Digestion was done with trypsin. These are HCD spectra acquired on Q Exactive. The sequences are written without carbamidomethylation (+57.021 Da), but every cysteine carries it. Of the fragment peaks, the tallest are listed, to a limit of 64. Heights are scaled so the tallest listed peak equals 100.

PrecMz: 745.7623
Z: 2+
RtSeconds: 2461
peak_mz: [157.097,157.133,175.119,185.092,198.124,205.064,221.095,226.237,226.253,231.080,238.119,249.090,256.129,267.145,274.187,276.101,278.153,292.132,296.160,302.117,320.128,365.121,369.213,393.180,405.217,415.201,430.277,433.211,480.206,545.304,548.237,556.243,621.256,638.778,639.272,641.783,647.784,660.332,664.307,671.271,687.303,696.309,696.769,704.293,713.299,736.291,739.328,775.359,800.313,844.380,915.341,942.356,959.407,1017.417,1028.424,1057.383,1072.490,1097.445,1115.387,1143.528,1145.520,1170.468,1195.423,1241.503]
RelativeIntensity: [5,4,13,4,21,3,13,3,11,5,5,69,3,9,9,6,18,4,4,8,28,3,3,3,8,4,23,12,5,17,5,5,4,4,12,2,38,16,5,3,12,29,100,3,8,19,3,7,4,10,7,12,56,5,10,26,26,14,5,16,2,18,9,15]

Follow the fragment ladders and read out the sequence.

The precursor is at m/z 745.7623, its charge is 2+, and its neutral mass is 1489.510 Da.

The y ladder begins at 19.018 (water plus a proton) and is read from the C-terminus:
y2 278.153: +259.135 = maybe K + M; order not shown
y3 393.180: +115.027 = D
y4 556.243: +163.063 = Y
y5 671.271: +115.028 = D
y6 800.313: +129.042 = E
y7 915.341: +115.028 = D
y8 1028.424: +113.083 = L/I
y9 1195.423: +166.999 = S(+79.97)
Between the last y ion and the whole peptide (MH+): 295.09 = a gap that this step does not resolve

Reading, N- to C-terminus: <gap 295.09>S(+79.97)LDEDYD<gap 259.135> (unresolved stretches are given as masses). I and L are not distinguished.

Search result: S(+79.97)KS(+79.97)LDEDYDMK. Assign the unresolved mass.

295.09 Da is S(+79.97)K, whose residues add up to 295.093.
259.135 Da is MK, whose residues add up to 259.135.
Total: 1489.509 Da calculated, 1489.510 Da from the precursor.

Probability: 0.99
Ions assigned: 198.124 b2-H3PO4+, 278.153 y2+, 365.121 b3-H3PO4+, 393.180 y3+, 556.243 y4+, 671.271 y5+, 696.769 parent-H3PO4++, 800.313 y6+, 915.341 y7+, 1028.424 y8+, 1097.445 y9-H3PO4+, 1115.387 b9-H3PO4+, 1195.423 y9+